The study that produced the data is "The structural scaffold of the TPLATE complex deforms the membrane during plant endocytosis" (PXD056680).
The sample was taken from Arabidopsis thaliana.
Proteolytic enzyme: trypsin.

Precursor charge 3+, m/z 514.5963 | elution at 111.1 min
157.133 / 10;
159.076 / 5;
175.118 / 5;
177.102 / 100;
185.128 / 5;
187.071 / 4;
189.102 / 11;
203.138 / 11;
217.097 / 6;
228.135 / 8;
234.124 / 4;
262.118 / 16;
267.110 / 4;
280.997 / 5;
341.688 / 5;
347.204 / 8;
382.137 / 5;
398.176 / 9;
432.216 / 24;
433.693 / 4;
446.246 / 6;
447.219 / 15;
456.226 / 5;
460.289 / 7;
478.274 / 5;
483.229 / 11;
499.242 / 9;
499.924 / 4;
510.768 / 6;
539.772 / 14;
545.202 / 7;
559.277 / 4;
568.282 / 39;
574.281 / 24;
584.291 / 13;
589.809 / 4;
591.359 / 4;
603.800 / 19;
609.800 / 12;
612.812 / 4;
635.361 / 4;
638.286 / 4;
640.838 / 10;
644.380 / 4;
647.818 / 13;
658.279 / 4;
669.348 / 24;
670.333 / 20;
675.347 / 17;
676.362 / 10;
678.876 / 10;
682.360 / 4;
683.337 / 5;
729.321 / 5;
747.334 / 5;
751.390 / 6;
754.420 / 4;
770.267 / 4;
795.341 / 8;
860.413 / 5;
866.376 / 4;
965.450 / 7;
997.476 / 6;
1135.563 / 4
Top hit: (cam)-FGLGLHLYHEDAL
Assignment confidence: 85%
Competing matches: -
Modified residues: carbamidomethylation on the N-terminus; Chemical formula: C72H104N18O20; Theoretical neutral mass: 1540.7674 Da; Explained intensity: 51%; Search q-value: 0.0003; Protein: DNA repair RAD52-like protein 1, mitochondrial (RAD52-1, Q9FVV7); Protein positions: 164-176; Protein's organism: Arabidopsis thaliana; Observed mass: 1540.767 Da; Residues whose order the peaks leave open: Y8-E10, A12-L13
Peak labels: internal DA-28 159.076; a1 177.102; y2-18 185.128; internal DA 187.071; y2 203.138; internal GLG 228.135; a2 234.124; b2 262.118; internal HE 267.110; b6(2+) 341.688; a3 347.204; internal HED 382.137; b4 432.216; y8(2+) 499.242; internal YHED 545.202; y10(2+) 584.291; b10-18(2+) 603.800; b10(2+) 612.812; y11(2+) 640.838; y12(2+) 669.348; b11(2+) 670.333; b6 682.360; y6-18 729.321; y6 747.334; y7 860.413; y8 997.476